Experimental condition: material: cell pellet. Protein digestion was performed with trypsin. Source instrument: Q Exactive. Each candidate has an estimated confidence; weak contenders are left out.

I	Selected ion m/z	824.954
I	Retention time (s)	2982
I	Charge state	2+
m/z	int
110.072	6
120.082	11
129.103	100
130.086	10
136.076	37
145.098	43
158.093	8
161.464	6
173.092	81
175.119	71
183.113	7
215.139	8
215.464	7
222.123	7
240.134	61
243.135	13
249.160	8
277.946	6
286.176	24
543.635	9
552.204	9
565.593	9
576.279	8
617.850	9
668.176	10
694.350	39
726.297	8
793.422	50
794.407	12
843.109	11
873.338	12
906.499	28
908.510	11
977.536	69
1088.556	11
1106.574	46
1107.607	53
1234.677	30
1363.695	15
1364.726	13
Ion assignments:
175.119: y1 +R
694.350: y5
793.422: y6 +V
906.499: y7 +I
977.536: y8 +A
1106.574: y9 +E
1234.677: y10 +K
617.850: y10^2
1363.695: y11 +E
173.092: b2 +TA
286.176: b3 +I
158.093: y1-17
1088.556: y9-18
145.098: a2
215.139: internal-IE-28
243.135: internal-IE
136.076: immonium Y
Putative peptide: TAIEKEAIVYLQDR
Match confidence: very high
Also possible: none close
Chemical formula: C73H121N19O24
Calculated mass: 1647.8832 Da
Bonds covered: 9 of 13
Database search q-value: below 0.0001
Order not shown by the fragments: T1-A2, Y10-D13